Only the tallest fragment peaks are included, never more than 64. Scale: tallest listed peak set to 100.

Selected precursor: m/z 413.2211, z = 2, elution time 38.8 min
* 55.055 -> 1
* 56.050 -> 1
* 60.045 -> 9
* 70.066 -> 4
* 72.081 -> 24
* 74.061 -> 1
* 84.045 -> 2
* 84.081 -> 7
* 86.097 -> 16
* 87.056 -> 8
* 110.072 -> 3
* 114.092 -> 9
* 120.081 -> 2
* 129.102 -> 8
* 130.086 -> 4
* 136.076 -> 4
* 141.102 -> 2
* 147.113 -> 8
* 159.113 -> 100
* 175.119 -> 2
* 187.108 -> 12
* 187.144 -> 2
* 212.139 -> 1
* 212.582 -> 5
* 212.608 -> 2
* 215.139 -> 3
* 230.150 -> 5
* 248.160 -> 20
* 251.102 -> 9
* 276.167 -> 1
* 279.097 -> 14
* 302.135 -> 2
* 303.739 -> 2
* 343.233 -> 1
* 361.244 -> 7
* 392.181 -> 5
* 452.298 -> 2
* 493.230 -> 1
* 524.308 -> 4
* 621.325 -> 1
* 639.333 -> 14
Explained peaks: 147.113 = y1 | 248.160 = y2 | 361.244 = y3 | 524.308 = y4 | 639.333 = y5 | 187.108 = b2 | 302.135 = b3 | 129.102 = y1-H2O | 130.086 = y1-NH3 | 230.150 = y2-H2O | 343.233 = y3-H2O | 621.325 = y5-H2O | 60.045 = a1 | 159.113 = a2 | 187.144 = int. LT-CO | 215.139 = int. LT | 251.102 = int. DY-CO | 279.097 = int. DY | 392.181 = int. DYL | 493.230 = int. DYLT | 72.081 = imm(V) | 74.061 = imm(T) | 84.081 = imm(K-NH3) | 86.097 = imm(L/I) | 136.076 = imm(Y)
Possible peptides:
1. SVDYLTK (0.99)
Mods: none
Monoisotopic mass: 824.4280 Da
Backbone bonds with an ion: 5 of 6
From protein: DUF3290 domain-containing protein (FTRO_0040540, A0A3F3H128)
Residues: 5-11
Taxon: Fructobacillus tropaeoli
Observed mass: 824.428 Da
Termini: one end was not made by the enzyme
Residues whose order the peaks leave open: S1-V2

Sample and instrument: Organism(s): Fructobacillus tropaeoli. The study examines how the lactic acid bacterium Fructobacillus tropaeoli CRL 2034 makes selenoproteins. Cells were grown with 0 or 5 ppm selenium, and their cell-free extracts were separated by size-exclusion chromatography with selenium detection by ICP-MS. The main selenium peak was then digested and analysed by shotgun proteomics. The sample: strain: CRL 2034; material: cell-free extract; medium: MRSf; time: 24 h growth; extract: size-exclusion chromatography selenium peak fraction, trypsin digest. The proteins had been digested by trypsin. MS instrument: Q Exactive HF | fragmentation: HCD.